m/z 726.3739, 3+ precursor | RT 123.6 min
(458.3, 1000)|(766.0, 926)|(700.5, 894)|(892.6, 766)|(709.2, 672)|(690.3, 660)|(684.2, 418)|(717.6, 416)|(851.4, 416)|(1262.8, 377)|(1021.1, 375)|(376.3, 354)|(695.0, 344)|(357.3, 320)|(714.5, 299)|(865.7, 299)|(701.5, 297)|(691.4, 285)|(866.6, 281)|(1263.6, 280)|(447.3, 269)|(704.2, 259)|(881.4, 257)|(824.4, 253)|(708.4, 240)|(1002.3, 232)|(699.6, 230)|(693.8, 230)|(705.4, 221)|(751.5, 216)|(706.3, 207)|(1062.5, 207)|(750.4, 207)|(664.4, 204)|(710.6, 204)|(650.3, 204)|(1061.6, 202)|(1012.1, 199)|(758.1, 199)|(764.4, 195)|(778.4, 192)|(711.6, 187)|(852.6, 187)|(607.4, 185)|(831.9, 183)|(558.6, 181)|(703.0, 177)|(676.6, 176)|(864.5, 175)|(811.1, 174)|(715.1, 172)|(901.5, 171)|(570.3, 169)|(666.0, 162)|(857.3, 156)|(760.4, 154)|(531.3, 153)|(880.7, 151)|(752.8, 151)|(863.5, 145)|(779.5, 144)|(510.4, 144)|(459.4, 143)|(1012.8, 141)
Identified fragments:
| m/z | ion |
|---|---|
| 357.3 | b4^2 |
| 458.3 | b6^2 |
| 531.3 | y9^2 |
| 558.6 | b9^2 |
| 570.3 | a3 |
| 607.4 | b10^2 |
| 714.5 | b12^2 |
| 750.4 | y6 |
| 824.4 | b14^2 |
| 851.4 | y7 |
| 881.4 | b15^2 |
| 1002.3 | b17^2 |
| 1061.6 | y9 |
| 1262.8 | y12 |
| 1263.6 | y12 M+1 |
Peptide call: (tmt)-DRPDSDGGSPITGYLIER
Probability correct: 0.99
Formula: C90[13C]4H150N25[15N]O33; Theoretical neutral mass: 2176.0963 Da; Precursor mass error: +1.6 ppm; Cleavages seen: 9 of 17; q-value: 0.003; From protein: Titin (Ttn, A2ASS6); Taxon: Mus musculus; Observed mass: 2176.100 Da; Order taken from the database: D1-D4, S5-D6, G7-S9, G13-Y14, I16-E17

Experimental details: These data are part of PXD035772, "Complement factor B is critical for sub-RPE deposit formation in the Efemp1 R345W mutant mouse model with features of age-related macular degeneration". The sample was prepared from Mus musculus. Whole eyes minus lens; reduction, alkylation, ethanol-chloroform precipitation, trypsin digestion, TMT11 labelling, pooled, high-pH reversed-phase fractionation into 12 fractions, SPS-MS3 on Orbitrap Fusion Lumos. Digestion: trypsin. Instrument: Orbitrap Fusion Lumos, CID. MS2 resolution: low (0.5 m/z tolerance).